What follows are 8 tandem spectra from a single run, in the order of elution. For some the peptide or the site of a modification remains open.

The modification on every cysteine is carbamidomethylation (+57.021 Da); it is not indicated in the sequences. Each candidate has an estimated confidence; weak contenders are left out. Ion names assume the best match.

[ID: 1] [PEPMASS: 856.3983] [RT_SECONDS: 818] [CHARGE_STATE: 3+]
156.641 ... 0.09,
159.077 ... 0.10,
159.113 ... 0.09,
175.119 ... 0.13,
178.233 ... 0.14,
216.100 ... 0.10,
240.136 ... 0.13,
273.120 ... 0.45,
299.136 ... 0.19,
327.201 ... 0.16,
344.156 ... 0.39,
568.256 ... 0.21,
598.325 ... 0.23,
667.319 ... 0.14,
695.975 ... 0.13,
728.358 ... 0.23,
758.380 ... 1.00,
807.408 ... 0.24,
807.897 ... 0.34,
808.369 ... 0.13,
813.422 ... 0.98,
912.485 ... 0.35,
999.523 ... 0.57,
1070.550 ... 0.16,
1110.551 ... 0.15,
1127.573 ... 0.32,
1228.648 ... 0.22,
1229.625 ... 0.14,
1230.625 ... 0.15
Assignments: 813.422 is y7 | 999.523 is y9 | 273.120 is b3 | 344.156 is b4 | 912.485 is y8 | 1127.573 is y11 | 598.325 is y5 | 1228.648 is y12 | 1070.550 is y10 | 327.201 is int(PTK) | 1110.551 is y11-NH3 | 216.100 is int(NT) | 159.077 is b2
Hits:
1. ASNAST[+79.9663]PTKGNTETGASVSQTNHVK (45%)
2. ASNASTPT[+79.9663]KGNTETGASVSQTNHVK (20%)
3. ASNASTPTKGNT[+79.9663]ETGASVSQTNHVK (10%)
4. ASNAS[+79.9663]TPTKGNTETGASVSQTNHVK (5%)

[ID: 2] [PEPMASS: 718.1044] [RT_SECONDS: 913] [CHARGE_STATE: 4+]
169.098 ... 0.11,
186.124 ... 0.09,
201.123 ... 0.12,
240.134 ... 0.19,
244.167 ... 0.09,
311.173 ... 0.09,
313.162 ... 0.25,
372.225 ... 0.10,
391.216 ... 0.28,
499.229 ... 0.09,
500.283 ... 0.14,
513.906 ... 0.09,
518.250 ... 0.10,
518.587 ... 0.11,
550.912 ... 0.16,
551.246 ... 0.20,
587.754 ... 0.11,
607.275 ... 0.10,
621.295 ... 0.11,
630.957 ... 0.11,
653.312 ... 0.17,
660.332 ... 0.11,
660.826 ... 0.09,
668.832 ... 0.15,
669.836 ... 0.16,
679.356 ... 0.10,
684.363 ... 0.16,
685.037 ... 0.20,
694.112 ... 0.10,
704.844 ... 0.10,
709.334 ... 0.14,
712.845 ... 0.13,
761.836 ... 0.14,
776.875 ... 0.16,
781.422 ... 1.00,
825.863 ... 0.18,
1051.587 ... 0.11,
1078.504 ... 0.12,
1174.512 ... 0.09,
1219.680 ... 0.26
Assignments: 781.422 is y8 | 391.216 is y8++ | 1219.680 is y13 | 313.162 is b3-H3PO4 | 551.246 is b15+++ isotope | 240.134 is int(PAA) | 825.863 is b15++ | 550.912 is b15+++ | 776.875 is b15-H3PO4++ | 684.363 is y7 | 761.836 is b14++ | 500.283 is y5 | 712.845 is b14-H3PO4++ | 169.098 is int(PA) | 587.754 is b10++ | 1051.587 is y11 | 311.173 is int(PAAA) | 1174.512 is b10 | 186.124 is y2-H2O
Hits:
1. RSS[+79.9663]PSNRPPDGPGHQPAAAKPPSPAQGK (65%)
2. RS[+79.9663]SPSNRPPDGPGHQPAAAKPPSPAQGK (15%)

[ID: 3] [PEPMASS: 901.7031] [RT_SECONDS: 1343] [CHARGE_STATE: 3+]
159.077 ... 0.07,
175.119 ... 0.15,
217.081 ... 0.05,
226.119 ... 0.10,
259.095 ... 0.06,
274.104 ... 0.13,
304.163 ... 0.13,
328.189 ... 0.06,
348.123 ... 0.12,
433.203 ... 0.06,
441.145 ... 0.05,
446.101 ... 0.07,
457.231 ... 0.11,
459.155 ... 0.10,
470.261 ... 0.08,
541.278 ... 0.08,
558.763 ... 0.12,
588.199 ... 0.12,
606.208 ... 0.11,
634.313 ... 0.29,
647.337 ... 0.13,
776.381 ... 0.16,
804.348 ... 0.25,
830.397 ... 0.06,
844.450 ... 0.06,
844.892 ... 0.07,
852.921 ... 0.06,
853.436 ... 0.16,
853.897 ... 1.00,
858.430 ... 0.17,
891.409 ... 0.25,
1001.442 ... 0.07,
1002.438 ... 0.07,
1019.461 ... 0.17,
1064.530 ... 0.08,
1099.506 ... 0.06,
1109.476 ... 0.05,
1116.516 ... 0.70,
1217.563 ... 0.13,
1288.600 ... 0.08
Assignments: 1116.516 is y9 | 891.409 is y7 | 1019.461 is y8 | 776.381 is y6 | 175.119 is y1 | 1217.563 is y10 | 304.163 is y2 | 647.337 is y5 | 274.104 is b3 | 558.763 is y9++ | 226.119 is int(PQ) | 1288.600 is y11 | 1002.438 is y8-NH3 | 159.077 is b2 | 1001.442 is y8-H2O | 259.095 is int(EE) | 1099.506 is y9-NH3 | 433.203 is y3
Hits:
1. SADAGS[+79.9663]QKDSDDSAATPQDETIEER (40%)
2. SADAGSQKDS[+79.9663]DDSAATPQDETIEER (30%)
3. SADAGSQKDSDDS[+79.9663]AATPQDETIEER (30%)

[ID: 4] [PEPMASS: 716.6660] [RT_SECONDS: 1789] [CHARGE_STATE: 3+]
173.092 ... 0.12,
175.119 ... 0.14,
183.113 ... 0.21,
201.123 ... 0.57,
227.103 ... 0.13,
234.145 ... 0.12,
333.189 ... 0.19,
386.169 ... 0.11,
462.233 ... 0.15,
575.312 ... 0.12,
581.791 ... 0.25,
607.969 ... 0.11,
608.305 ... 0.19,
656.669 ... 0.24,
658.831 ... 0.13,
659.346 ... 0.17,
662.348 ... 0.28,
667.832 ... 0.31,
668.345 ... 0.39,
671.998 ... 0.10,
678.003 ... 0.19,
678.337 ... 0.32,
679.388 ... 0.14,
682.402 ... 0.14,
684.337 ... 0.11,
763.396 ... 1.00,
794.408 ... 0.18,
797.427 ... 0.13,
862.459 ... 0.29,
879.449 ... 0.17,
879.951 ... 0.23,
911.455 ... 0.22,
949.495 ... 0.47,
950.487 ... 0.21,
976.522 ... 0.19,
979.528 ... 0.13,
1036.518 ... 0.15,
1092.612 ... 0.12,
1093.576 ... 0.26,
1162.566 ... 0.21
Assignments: 201.123 is a2 | 911.455 is y15-H3PO4++ | 333.189 is y5-NH3++ | 794.408 is y13-H3PO4++ | 682.402 is y5 | 679.388 is y11-H3PO4++ | 797.427 is y6 | 979.528 is y8-H3PO4 | 1092.612 is y9-H3PO4
Hits:
1. EVSM[+15.9949]DDHKLS[+79.9663]LDELHRK (90%)

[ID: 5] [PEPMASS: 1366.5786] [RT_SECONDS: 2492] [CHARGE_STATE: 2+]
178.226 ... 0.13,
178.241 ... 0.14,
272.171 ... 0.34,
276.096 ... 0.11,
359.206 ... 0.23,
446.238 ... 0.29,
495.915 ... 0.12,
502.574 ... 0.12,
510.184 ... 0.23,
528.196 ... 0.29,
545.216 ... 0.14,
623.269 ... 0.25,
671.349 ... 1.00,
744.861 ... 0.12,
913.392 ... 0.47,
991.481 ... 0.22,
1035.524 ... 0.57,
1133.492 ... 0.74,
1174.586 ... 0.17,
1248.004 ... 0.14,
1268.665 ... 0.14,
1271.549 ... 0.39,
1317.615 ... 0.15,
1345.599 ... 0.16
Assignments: 671.349 is y6 | 1133.492 is y10 | 1035.524 is y10-H3PO4 | 913.392 is b9-NH3 | 272.171 is y2 | 528.196 is b5-NH3 | 446.238 is y4 | 359.206 is y3 | 1345.599 is b13 | 545.216 is b5
Hits:
1. QAEDTISNASSQLSS[+79.9663]PPTS[+79.9663]PQSSPR (60%)
2. QAEDTISNASS[+79.9663]QLSSPPTS[+79.9663]PQSSPR (5%)
3. QAEDTISNASSQLSS[+79.9663]PPT[+79.9663]SPQSSPR (5%)
4. QAEDTISNAS[+79.9663]SQLSSPPTS[+79.9663]PQSSPR (5%)

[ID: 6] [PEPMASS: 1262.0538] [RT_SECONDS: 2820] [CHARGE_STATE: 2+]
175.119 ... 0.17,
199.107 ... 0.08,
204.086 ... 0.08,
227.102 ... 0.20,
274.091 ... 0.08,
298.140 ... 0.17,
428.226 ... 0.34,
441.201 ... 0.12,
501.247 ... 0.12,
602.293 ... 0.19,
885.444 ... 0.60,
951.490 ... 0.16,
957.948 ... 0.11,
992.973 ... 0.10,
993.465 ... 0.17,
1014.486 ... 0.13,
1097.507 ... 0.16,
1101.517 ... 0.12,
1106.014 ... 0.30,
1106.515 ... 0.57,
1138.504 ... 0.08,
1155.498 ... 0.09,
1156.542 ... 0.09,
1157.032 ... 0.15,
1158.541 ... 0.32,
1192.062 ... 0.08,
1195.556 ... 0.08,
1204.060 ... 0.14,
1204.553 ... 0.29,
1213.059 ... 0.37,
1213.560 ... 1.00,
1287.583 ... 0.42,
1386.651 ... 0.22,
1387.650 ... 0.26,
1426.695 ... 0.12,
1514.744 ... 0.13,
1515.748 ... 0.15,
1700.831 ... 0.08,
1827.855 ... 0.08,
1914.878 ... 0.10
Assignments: 1213.560 is precursor-H3PO4++ isotope | 885.444 is y7 | 1106.515 is y21-H3PO4++ isotope | 1287.583 is y11 | 1213.059 is precursor-H3PO4++ | 1158.541 is y10 | 1106.014 is y21-H3PO4++ | 1387.650 is y12 isotope | 1386.651 is y12 | 227.102 is int(PE) | 602.293 is y4 | 175.119 is y1 | 298.140 is int(PEA) | 1515.748 is y13 isotope | 1014.486 is y8 | 1514.744 is y13 | 501.247 is y3 | 1101.517 is y9 | 441.201 is b4 | 992.973 is y19-H3PO4++ | 1156.542 is y22-H3PO4++ | 199.107 is int(TP)
Hits:
1. [+42.0106]-ATPEAS[+79.9663]GSGEKVEGSEPSVTYYR (60%)
2. [+42.0106]-ATPEASGS[+79.9663]GEKVEGSEPSVTYYR (40%)

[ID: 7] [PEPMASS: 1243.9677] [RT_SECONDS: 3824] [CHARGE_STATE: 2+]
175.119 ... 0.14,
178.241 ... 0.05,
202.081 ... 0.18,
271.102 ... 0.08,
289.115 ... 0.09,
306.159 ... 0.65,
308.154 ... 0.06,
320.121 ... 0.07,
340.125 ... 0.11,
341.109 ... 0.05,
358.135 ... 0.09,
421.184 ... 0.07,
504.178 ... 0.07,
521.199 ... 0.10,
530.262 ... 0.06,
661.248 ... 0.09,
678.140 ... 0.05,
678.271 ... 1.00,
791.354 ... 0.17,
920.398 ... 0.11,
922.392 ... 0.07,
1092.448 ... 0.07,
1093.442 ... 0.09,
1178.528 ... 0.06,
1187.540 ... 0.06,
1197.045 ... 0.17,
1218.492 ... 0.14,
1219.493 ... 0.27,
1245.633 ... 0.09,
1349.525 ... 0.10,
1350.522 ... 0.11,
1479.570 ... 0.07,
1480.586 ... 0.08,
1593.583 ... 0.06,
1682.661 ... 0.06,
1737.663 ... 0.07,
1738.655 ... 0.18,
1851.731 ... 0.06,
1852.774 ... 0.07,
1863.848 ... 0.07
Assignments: 678.271 is y5 | 306.159 is y2 | 202.081 is b2 | 791.354 is y6 | 1218.492 is y11-H3PO4 | 175.119 is y1 | 920.398 is y7 | 1350.522 is y12-H3PO4 isotope | 1349.525 is y12-H3PO4 | 521.199 is b5-H2O | 358.135 is b4-H2O | 289.115 is b3 | 661.248 is y5-NH3 | 1093.442 is y9 isotope | 271.102 is b3-H2O | 421.184 is y3 | 1737.663 is y16-H3PO4 | 1092.448 is y9 | 1593.583 is y14-H3PO4
Hits:
1. SNSSYLGSDEMGS[+79.9663]GDELPCDMR (99%)

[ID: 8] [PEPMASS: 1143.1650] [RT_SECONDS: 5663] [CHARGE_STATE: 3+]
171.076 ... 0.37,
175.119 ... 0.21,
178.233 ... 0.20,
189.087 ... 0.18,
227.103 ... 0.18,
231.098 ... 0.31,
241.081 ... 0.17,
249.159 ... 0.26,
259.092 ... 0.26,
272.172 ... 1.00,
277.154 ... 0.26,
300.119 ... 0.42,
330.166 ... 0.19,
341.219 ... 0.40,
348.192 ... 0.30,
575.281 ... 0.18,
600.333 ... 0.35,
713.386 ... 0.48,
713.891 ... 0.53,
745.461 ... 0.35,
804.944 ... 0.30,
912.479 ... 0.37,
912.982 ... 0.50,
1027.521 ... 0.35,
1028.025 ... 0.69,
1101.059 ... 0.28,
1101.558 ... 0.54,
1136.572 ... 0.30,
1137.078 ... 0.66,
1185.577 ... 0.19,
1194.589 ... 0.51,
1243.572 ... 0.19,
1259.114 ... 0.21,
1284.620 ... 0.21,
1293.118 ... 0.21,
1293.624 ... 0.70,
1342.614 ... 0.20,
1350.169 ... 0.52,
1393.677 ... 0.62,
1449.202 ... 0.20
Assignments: 272.172 is y2 | 1028.025 is y18-H3PO4++ isotope | 1137.078 is y20-H3PO4++ isotope | 1101.558 is y19-H3PO4++ isotope | 713.891 is y12++ isotope | 713.386 is y12++ | 300.119 is b3-H2O | 912.479 is y8-H2O | 171.076 is b2-H2O | 1027.521 is y18-H3PO4++ | 1136.572 is y20-H3PO4++ | 1101.059 is y19-H3PO4++ | 175.119 is y1 | 1342.614 is y23-NH3++ | 1185.577 is y20++ | 330.166 is int(LSE) | 189.087 is b2 | 575.281 is y5
Hits:
1. STEES[+79.9663]LSEDAFTESELS[+79.9663]PIREELLSSEPR (30%)
2. STEESLS[+79.9663]EDAFTESELS[+79.9663]PIREELLSSEPR (20%)
3. S[+79.9663]TEESLSEDAFTESELS[+79.9663]PIREELLSSEPR (10%)
4. STEES[+79.9663]LSEDAFTES[+79.9663]ELSPIREELLSSEPR (10%)

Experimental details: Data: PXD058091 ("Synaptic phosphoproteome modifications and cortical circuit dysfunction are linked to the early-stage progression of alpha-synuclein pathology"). The biological source of the sample is Mus musculus. Conditions of this sample: strain: C57; material: sensorimotor cortex homogenate; treatment: monomeric alpha-synuclein (control); time: 3 months post-injection; extract: phosphopeptide enrichment (PolyMAC). The protein sample was treated with trypsin for digestion. Fragmentation was carried out by HCD, with Orbitrap Fusion Lumos as the instrument.